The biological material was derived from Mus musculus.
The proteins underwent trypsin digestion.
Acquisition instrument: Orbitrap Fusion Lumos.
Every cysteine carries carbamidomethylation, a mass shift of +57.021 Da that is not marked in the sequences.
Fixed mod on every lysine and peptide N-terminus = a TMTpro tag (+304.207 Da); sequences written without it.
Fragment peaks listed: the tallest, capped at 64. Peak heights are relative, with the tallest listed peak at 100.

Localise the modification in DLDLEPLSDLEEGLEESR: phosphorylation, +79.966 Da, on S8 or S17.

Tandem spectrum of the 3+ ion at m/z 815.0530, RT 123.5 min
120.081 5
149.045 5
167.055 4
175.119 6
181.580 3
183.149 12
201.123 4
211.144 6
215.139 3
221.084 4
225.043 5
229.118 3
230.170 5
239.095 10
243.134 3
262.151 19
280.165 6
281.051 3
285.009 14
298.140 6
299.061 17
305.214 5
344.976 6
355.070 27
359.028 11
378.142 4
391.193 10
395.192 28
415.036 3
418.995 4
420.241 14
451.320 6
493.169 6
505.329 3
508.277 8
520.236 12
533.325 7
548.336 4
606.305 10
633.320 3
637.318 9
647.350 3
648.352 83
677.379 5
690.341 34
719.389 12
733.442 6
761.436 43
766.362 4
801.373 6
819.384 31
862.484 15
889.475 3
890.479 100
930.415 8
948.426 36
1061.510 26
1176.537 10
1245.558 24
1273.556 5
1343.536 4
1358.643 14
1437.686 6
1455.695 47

site: S8 | peptide: DLDLEPLS[Phospho]DLEEGLEESR. y6 at 690.341, y7 at 819.384 and y8 at 948.426 can be explained by S8 but not by S17.

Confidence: confident
Identified fragments:
175.119	y1
183.149	int(PL-CO)
201.123	int(LD-CO)
211.144	int(PL)
215.139	int(LE-CO)
229.118	int(LD)
243.134	int(LE)
262.151	y2
305.214	tag ion
378.142	int(PLS[Phospho])
391.193	y3
420.241	b1
493.169	int(PLS[Phospho]D)
505.329	a2
520.236	y4
533.325	b2
633.320	y5
648.352	b3
690.341	y6
733.442	a4
761.436	b4
801.373	y7-H2O
819.384	y7
862.484	a5
890.479	b5
930.415	y8-H2O
948.426	y8
1061.510	y9
1176.537	y10
1245.558	y11-H3PO4
1343.536	y11
1358.643	y12-H3PO4
1455.695	y13-H3PO4